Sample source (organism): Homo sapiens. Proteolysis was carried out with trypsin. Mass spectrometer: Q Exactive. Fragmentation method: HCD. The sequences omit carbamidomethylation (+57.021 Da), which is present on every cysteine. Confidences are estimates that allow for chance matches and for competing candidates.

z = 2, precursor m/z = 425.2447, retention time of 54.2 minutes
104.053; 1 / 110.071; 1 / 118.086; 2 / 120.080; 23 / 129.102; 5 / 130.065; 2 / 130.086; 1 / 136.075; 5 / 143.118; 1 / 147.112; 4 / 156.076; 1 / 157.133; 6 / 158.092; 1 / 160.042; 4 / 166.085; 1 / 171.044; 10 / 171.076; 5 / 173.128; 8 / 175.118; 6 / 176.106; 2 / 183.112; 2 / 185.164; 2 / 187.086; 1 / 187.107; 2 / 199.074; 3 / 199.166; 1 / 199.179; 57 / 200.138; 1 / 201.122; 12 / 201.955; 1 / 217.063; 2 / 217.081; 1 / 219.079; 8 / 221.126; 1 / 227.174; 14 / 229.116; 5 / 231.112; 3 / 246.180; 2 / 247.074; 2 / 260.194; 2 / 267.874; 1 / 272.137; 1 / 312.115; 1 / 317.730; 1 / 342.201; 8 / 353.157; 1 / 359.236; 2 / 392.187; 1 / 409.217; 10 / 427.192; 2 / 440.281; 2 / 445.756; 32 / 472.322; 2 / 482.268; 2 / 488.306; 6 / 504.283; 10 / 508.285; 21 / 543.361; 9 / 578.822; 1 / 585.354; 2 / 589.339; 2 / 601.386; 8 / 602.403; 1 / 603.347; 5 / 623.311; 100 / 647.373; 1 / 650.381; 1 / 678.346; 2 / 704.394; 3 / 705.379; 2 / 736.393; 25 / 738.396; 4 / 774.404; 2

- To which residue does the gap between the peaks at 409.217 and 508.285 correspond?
  The match is valine (V): gap 99.068, residue mass 99.068.

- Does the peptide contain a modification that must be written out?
  No, nothing to report.

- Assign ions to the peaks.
  imm F (120.080), y1-NH3 (158.092), y1 (175.118), a2 (199.179), ID-CO internal (201.122), b2 (227.174), ID internal (229.116), b3 (342.201), y3-NH3 (392.187), y3 (409.217), y4 (508.285), y5 (623.311), y6 (736.393)

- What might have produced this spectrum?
  IIDVFSR
ID confidence: 0.98
Runners-up: none found